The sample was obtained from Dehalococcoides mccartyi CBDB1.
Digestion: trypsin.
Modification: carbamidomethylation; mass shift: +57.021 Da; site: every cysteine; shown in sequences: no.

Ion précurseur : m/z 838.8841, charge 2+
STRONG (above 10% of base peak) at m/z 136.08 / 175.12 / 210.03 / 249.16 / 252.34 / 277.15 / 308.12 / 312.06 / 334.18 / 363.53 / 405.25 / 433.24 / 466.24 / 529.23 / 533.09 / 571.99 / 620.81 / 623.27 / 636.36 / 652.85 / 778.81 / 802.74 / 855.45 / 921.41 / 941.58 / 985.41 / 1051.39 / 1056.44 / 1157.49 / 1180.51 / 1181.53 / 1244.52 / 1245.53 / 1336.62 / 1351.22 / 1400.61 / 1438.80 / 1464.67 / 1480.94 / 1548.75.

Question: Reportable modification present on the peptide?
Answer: Yes, it is modified: oxidation on M9.

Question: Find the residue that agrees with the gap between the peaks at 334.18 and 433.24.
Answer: The difference is 99.06, which corresponds to valine (V), residue mass 99.07.

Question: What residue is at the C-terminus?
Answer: Arginine, written R.

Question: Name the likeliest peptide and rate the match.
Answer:
#1 YLGVSTANM[Oxidation]EEGSFR | near certain, 99%

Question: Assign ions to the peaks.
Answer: {"imm Y": 136.08, "y1": 175.12, "a2": 249.16, "b2": 277.15, "b3": 334.18, "a4": 405.25, "b4": 433.24, "y4": 466.24, "y8-CH4SO": 921.41, "y8": 985.41, "y9": 1056.44, "y10": 1157.49, "y11": 1244.52, "y11 M+1": 1245.53, "y13-CH4SO": 1336.62, "y13": 1400.61}

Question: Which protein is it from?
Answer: Aspartyl/glutamyl-tRNA(Asn/Gln) amidotransferase subunit B (gatB, Q3ZW41), residues 183 to 197.

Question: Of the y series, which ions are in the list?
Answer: y1, y4, y8, y9, y10, y11 and y13.

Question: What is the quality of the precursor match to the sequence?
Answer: +1.5 ppm, based on a calculated m/z of 838.8829.